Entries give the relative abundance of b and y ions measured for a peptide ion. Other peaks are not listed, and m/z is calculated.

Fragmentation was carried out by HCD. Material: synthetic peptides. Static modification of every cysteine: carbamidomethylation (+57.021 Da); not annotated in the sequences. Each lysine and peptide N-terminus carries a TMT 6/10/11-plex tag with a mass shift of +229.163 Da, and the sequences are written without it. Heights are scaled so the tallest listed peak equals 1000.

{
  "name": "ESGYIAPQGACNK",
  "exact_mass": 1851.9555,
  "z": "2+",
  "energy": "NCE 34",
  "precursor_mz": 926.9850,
  "peaks": [[359.21, 380, "b1+"], [376.28, 220, "y1+"], [446.24, 170, "b2+"], [490.32, 180, "y2+"], [502.26, 120, "y7++"], [503.27, 240, "b3+"], [537.78, 40, "y8++"], [650.35, 220, "y3+"], [666.33, 740, "b4+"], [721.39, 80, "y4+"], [778.41, 320, "y5+"], [779.41, 800, "b5+"], [850.45, 910, "b6+"], [906.47, 70, "y6+"], [947.50, 10, "b7+"], [1003.52, 1000, "y7+"], [1074.56, 410, "y8+"], [1075.56, 170, "b8+"], [1132.58, 30, "b9+"], [1187.64, 110, "y9+"], [1203.62, 40, "b10+"], [1350.70, 20, "y10+"], [1363.65, 10, "b11+"], [1407.73, 30, "y11+"], [1477.69, 20, "b12+"], [1494.76, 40, "y12+"]]
}

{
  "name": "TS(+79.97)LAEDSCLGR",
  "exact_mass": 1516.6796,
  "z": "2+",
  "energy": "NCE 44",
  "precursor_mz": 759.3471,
  "peaks": [[175.12, 580, "y1+"], [232.14, 160, "y2+"], [331.22, 290, "b1+"], [498.22, 60, "b2+"], [505.26, 90, "y4+"], [592.29, 1000, "y5+"], [611.30, 20, "b3+"], [682.34, 60, "b4+"], [707.31, 130, "y6+"], [836.36, 50, "y7+"], [907.39, 100, "y8+"], [1020.48, 70, "y9+"]]
}

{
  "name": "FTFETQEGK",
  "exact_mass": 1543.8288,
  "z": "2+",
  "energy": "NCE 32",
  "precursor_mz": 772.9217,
  "peaks": [[376.28, 286, "y1+"], [377.24, 1000, "b1+"], [433.30, 1000, "y2+"], [478.29, 571, "b2+"], [562.34, 428, "y3+"], [625.35, 286, "b3+"], [690.40, 286, "y4+"], [754.40, 714, "b4+"], [791.45, 571, "y5+"], [855.45, 143, "b5+"], [920.49, 286, "y6+"], [983.50, 143, "b6+"], [1067.56, 286, "y7+"], [1112.55, 286, "b7+"], [1168.60, 428, "y8+"]]
}

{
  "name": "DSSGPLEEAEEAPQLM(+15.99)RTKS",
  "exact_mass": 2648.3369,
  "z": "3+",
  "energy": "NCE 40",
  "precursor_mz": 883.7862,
  "peaks": [[345.20, 780, "b1+"], [360.73, 80, "y4++"], [432.23, 310, "b2+"], [463.31, 330, "y2+"], [519.26, 350, "b3+"], [564.36, 230, "y3+"], [576.28, 1000, "b4+"], [603.35, 40, "y8++"], [638.87, 30, "y9++"], [673.34, 120, "b5+"], [720.46, 60, "y4+"], [786.42, 570, "b6+"], [915.46, 430, "b7+"], [1044.50, 300, "b8+"], [1115.54, 150, "b9+"], [1244.58, 150, "b10+"], [1373.63, 150, "b11+"], [1444.66, 100, "b12+"], [1782.86, 20, "b15+"]]
}

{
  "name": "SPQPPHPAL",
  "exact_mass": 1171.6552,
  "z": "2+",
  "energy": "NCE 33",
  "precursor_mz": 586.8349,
  "peaks": [[203.14, 60, "y2+"], [300.19, 810, "y3+"], [317.20, 160, "b1+"], [428.74, 10, "y8++"], [437.25, 810, "y4+"], [485.77, 90, "b7++"], [521.29, 320, "b8++"], [534.30, 30, "y5+"], [542.31, 1000, "b3+"], [631.36, 190, "y6+"], [639.37, 70, "b4+"], [736.42, 10, "b5+"], [856.47, 60, "y8+"], [873.48, 460, "b6+"]]
}

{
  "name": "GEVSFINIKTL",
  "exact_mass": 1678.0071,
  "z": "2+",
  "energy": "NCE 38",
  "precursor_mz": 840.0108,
  "peaks": [[287.19, 210, "b1+"], [416.23, 1000, "b2+"], [515.30, 540, "b3+"], [590.41, 640, "y3+"], [602.33, 490, "b4+"], [703.49, 210, "y4+"], [723.94, 1000, "b9++"], [749.40, 670, "b5+"], [774.46, 410, "b10++"], [817.53, 600, "y5+"], [862.49, 660, "b6+"], [930.62, 250, "y6+"], [976.53, 750, "b7+"], [1077.69, 110, "y7+"], [1089.61, 430, "b8+"], [1164.72, 340, "y8+"], [1263.79, 160, "y9+"], [1392.83, 80, "y10+"]]
}

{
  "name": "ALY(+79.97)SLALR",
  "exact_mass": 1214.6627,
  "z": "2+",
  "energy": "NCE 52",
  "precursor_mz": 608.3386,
  "peaks": [[175.12, 1000, "y1+"], [288.20, 140, "y2+"], [301.21, 750, "b1+"], [359.24, 120, "y3+"], [414.29, 620, "b2+"], [472.32, 50, "y4+"], [559.36, 50, "y5+"], [657.32, 270, "b3+"], [744.35, 190, "b4+"], [802.39, 10, "y6+"], [857.44, 30, "b5+"]]
}

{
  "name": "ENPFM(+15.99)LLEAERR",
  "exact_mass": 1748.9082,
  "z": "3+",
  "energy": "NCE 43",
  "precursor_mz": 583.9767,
  "peaks": [[166.11, 290, "y2++"], [175.12, 340, "y1+"], [266.15, 110, "y4++"], [330.67, 20, "y5++"], [331.22, 120, "y2+"], [359.21, 140, "b1+"], [387.22, 30, "y6++"], [443.76, 60, "y7++"], [460.26, 10, "y3+"], [473.26, 1000, "b2+"], [531.30, 50, "y4+"], [570.31, 50, "b3+"], [660.34, 50, "y5+"], [717.38, 130, "b4+"], [773.43, 40, "y6+"], [864.41, 30, "b5+"], [886.51, 20, "y7+"]]
}